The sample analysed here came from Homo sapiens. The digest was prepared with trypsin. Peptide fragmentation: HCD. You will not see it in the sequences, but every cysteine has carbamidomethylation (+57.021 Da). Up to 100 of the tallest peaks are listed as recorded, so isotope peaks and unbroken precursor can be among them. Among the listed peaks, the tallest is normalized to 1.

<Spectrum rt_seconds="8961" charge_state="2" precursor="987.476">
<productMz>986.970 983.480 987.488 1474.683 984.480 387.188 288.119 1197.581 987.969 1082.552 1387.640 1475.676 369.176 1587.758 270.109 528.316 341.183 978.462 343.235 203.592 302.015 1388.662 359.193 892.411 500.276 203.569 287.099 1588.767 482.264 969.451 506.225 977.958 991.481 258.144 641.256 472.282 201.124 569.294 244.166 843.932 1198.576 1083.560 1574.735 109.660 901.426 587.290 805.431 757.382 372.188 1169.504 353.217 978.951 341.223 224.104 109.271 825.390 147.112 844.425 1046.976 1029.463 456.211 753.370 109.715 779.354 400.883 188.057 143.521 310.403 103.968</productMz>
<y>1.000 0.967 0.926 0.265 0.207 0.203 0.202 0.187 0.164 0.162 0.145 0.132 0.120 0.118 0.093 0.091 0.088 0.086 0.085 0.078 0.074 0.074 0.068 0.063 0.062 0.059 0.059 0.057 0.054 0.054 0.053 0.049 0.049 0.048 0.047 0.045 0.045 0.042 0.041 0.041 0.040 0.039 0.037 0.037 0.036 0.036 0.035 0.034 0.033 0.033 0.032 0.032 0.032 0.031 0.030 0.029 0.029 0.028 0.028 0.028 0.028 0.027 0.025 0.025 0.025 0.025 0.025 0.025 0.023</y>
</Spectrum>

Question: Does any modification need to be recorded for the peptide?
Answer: Yes, the following: oxidation to kynurenine on W7.

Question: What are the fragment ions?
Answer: 147.112 (y1), 343.235 (y3), 528.316 (y6), 757.382 (y8), 983.480 (y10), 1082.552 (y11), 1197.581 (y12), 1387.640 (y13), 1474.683 (y14), 1587.758 (y15), 843.932 (y16^2), 288.119 (b3), 387.188 (b4), 500.276 (b5), 892.411 (b8), 991.481 (b9), 270.109 (b3-H2O), 369.176 (b4-H2O), 482.264 (b5-H2O), 569.294 (b6-H2O), 359.193 (a4), 978.462 (precursor-H2O^2), 201.124 (internal-LS), 258.144 (internal-SAV), 287.099 (internal-NDG), 506.225 (internal-LSW(kyn)D), 984.480 (y10 M+1), 1083.560 (y11 M+1), 1198.576 (y12 M+1), 1475.676 (y14 M+1), 1588.767 (y15 M+1)

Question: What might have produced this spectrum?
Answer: ESAVLSW(kyn)DVPENDGGAPVK (prob. 90%)

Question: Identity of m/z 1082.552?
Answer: At m/z 1082.552 the ion is y11, which denotes the last 11 residues (VPENDGGAPVK), charge 1+.

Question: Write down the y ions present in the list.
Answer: y1, y3, y6, y8, y10, y11, y12, y13, y14, y15 and y16.

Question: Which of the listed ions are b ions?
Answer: b3, b4, b5, b8 and b9.

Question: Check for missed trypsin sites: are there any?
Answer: None present.